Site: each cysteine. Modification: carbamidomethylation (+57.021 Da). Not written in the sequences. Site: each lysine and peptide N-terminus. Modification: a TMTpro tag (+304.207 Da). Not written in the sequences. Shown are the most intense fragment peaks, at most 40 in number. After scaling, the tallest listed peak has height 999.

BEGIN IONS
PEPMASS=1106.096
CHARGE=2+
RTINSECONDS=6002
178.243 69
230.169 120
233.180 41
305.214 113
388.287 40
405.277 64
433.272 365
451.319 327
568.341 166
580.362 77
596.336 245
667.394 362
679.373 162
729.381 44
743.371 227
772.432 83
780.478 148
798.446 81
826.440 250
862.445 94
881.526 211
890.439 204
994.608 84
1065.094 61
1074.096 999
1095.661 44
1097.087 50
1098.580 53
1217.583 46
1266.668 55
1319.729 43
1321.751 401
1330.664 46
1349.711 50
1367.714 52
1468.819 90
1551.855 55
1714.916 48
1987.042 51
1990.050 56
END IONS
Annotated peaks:
y1: 451.319
y2: 580.362
y3: 667.394
y4: 780.478
y5: 881.526
y6: 994.608
y7: 1095.661
y9: 1321.751
y10: 1468.819
b1: 433.272
b2: 596.336
b3: 743.371
b4: 890.439
b7: 1217.583
b8: 1330.664
y11-CH4SO: 1551.855
y12-CH4SO: 1714.916
b3-CH4SO: 679.373
b4-CH4SO: 826.440
b8-CH4SO: 1266.668
b9-CH4SO: 1367.714
a1: 405.277
a2: 568.341
a4: 862.445
prec-CH4SO^2: 1074.096
prec-H2O^2: 1097.087
whole tag: 305.214
Peptide: QYM[+15.9949]FPETLTISEK 0.99
PTMs: oxidation on M3 | Elemental formula: C88[13C]14H161N17[15N]4O30S | Monoisotopic mass: 2210.1790 Da | Matched intensity: 86% | Bonds covered: 11 of 12 | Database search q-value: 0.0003 | Organism: Homo sapiens | Precursor neutral mass: 2210.177 Da

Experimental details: The biological material was derived from Homo sapiens. Proteins were proteolysed with trypsin. How were the spectra acquired? On Orbitrap Fusion Lumos, using HCD.